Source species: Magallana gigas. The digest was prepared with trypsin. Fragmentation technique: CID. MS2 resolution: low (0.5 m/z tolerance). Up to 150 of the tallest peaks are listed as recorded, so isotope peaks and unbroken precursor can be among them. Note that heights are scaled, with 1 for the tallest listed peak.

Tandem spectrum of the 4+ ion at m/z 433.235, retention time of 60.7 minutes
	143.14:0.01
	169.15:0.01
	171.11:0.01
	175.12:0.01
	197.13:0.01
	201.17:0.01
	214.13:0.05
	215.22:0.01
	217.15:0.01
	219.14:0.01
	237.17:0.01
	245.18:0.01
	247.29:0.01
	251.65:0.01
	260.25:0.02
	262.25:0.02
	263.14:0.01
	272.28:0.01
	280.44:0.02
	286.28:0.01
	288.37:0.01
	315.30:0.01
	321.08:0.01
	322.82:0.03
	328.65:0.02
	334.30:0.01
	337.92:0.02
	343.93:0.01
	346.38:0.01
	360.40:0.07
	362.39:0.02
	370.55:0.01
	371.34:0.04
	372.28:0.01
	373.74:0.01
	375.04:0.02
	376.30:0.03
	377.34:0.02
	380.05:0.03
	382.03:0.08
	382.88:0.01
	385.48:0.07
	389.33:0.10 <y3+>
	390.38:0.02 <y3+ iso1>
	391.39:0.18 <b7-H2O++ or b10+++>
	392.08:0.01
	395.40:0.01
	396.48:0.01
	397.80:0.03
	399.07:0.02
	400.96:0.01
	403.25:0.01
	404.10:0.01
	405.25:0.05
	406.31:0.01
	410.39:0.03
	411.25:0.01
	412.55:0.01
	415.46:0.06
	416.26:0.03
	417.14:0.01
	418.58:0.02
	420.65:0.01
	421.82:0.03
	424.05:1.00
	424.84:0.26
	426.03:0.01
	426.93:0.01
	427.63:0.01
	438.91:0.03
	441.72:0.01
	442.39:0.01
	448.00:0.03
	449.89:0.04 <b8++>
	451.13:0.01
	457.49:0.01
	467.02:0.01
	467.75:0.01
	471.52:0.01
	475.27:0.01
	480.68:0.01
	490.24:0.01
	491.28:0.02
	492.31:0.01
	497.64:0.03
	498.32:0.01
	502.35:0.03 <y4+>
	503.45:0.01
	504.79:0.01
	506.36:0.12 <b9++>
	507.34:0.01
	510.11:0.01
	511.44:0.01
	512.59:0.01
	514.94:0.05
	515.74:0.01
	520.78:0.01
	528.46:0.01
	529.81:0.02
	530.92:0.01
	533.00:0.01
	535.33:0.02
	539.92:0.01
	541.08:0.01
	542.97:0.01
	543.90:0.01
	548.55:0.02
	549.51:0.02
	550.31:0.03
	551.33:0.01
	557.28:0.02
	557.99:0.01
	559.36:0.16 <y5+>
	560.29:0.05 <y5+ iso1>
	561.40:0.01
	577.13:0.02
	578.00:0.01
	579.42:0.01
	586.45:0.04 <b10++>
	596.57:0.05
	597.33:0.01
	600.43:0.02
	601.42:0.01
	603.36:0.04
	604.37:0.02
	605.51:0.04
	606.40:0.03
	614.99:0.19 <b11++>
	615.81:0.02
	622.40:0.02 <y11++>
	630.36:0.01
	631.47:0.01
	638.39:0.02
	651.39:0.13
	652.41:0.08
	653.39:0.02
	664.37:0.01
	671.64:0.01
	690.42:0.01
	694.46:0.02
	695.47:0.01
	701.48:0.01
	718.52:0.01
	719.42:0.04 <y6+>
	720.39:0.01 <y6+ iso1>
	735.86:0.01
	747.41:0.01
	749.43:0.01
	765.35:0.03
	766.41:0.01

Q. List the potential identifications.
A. NTDRKPSVLC[Carbamidomethyl]GIELK
Confidence: almost certain
Also possible: none

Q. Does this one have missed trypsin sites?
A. 1 in total, after R4.